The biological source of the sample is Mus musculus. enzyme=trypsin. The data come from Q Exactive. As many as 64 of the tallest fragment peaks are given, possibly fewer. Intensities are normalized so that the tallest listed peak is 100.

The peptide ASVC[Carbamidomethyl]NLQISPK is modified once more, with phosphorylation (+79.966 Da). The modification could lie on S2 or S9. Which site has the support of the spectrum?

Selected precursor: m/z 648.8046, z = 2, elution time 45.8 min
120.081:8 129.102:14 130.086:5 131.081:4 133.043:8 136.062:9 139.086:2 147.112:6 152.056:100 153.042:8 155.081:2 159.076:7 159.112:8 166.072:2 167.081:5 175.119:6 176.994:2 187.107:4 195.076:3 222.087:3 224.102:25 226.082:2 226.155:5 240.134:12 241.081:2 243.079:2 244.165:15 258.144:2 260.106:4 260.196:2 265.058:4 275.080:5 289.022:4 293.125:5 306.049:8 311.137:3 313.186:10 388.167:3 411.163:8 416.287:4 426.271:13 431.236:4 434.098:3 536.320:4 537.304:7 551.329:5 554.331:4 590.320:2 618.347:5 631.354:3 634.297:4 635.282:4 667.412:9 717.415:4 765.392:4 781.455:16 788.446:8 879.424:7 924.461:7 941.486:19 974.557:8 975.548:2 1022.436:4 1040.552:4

site: S9 | peptide: ASVC[Carbamidomethyl]NLQIS[Phospho]PK. Take b2+ at 159.076, y3+ at 411.163 and y7+ at 879.424: this evidence fits S9 and not S2.

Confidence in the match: 99%
Fragment assignments:
147.112	y1+
244.165	y2+
411.163	y3+
765.392	y6+
879.424	y7+
159.076	b2+
258.144	b3+
129.102	y1-H2O+
130.086	y1-NH3+
226.155	y2-H2O+
313.186	y3-H3PO4+
426.271	y4-H3PO4+
554.331	y5-H3PO4+
634.297	y5-H2O+
635.282	y5-NH3+
667.412	y6-H3PO4+
781.455	y7-H3PO4+
941.486	y8-H3PO4+
1022.436	y8-NH3+
1040.552	y9-H3PO4+
240.134	b3-H2O+
131.081	a2+
388.167	internal-C[Carbamidomethyl]NL
133.043	immonium C(cam)